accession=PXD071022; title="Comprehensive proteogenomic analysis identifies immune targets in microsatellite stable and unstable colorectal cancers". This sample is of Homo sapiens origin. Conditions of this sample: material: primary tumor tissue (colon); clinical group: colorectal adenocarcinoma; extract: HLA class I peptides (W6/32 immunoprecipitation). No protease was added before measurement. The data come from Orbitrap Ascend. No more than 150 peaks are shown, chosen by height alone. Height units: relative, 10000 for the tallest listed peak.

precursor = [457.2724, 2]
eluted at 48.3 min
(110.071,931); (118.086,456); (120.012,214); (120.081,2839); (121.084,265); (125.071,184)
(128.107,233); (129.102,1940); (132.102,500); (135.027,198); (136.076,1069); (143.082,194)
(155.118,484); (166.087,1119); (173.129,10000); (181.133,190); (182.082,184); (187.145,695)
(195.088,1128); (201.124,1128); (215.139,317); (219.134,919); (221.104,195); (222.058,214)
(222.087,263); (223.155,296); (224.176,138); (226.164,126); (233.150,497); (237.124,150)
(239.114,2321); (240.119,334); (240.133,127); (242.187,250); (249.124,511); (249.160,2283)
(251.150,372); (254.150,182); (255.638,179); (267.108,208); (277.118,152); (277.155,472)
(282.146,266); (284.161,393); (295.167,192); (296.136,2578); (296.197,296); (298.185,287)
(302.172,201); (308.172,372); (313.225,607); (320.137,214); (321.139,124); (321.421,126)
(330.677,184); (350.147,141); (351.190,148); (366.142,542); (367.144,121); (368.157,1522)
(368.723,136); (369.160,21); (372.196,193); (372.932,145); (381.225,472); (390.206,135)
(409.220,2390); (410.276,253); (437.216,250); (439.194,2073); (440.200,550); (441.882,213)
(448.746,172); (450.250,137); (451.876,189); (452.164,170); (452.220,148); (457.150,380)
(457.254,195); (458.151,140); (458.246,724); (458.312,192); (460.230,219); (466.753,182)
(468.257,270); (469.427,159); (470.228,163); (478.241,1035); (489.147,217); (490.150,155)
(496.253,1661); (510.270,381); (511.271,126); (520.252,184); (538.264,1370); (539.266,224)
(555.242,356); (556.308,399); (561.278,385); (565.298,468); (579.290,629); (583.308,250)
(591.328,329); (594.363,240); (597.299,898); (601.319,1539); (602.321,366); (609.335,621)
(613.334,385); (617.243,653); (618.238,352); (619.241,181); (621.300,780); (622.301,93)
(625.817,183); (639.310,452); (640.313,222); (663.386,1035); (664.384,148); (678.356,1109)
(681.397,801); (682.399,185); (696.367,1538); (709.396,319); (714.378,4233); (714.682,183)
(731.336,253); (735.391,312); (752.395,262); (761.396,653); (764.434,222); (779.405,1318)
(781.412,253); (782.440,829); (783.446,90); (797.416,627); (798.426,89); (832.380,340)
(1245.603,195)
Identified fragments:
ion	m/z
y6	601.319
b7-18	663.386
b8	782.440
b7	681.397
b3	313.225
y1	132.102
y2	233.150
y6 iso1	602.321
y2-18	215.139
b3-17	296.197
b4	410.276
y6-18	583.308
b2	242.187
b6	594.363
b8-18	764.434
y3-18	302.172
b7 iso1	682.399
b7-18 iso1	664.384
b2-18	224.176
b8 iso1	783.446
Proposed peptide: KLAPPSSTL - good
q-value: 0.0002
Source protein: KAT8 regulatory NSL complex subunit 1 (KANSL1, Q7Z3B3)
Taxon: Homo sapiens
Residues whose order the peaks leave open: K1-L2, P5-S6
Likely co-fragmented peptide: SLTGHISTV/2 at m/z 457.75, with y1 118.086, b2 201.124, y2 219.134, b5 496.253, y5 556.308, b6 609.335, y6 613.334, b7 696.367, y7 714.378, b8 797.416